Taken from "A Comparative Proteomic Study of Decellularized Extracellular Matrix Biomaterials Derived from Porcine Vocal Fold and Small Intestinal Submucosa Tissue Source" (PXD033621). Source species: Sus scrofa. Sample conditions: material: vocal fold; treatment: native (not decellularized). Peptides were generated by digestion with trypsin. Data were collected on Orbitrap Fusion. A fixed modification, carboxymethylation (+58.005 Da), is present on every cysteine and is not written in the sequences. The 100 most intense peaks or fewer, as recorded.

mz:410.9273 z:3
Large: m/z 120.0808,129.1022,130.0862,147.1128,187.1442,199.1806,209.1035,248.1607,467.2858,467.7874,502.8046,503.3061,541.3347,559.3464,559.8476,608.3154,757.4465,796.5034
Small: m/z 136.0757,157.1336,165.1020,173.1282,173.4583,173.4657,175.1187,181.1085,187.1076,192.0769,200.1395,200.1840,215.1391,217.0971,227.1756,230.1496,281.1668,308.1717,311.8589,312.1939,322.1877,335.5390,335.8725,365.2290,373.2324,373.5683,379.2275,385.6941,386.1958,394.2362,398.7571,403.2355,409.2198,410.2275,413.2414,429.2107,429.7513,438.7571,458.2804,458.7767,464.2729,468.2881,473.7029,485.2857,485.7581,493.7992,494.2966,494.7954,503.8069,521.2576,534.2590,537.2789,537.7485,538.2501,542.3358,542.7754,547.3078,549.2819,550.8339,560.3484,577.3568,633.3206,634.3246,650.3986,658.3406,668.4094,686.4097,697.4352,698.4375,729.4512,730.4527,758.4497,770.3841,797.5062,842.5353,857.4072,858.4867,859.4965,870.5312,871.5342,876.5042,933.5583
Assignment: LLAHVRPPVTK (near certain)
Modified residues: none | Mass error: -0.6 ppm | Matched intensity: 58% | Bonds covered: 8 of 10 | Observed mass: 1229.760 Da | Order not fixed by the main ion series: P7-V9
Marked peaks:
129.1022 → y1-H2O
130.0862 → y1-NH3
147.1128 → y1
181.1085 → internal AH-CO
199.1806 → a2
200.1840 → a2 iso1
209.1035 → internal AH
227.1756 → b2
230.1496 → y2-H2O
248.1607 → y2
308.1717 → internal AHV
311.8589 → y8+++
312.1939 → y8+++ iso1
322.1877 → internal LAH
335.5390 → y9+++
335.8725 → y9+++ iso1
373.2324 → y10+++
373.5683 → y10+++ iso1
398.7571 → y7++
458.2804 → y8-H2O++
458.7767 → y8-NH3++
464.2729 → internal AHVR
467.2858 → y8++
467.7874 → y8++ iso1
468.2881 → y8++ iso2
493.7992 → y9-H2O++
502.8046 → y9++
503.3061 → y9++ iso1
503.8069 → y9++ iso2
541.3347 → y5
542.3358 → y5 iso1
550.8339 → y10-NH3++
559.3464 → y10++
559.8476 → y10++ iso1
560.3484 → y10++ iso2
697.4352 → y6
698.4375 → y6 iso1
796.5034 → y7
797.5062 → y7 iso1
933.5583 → y8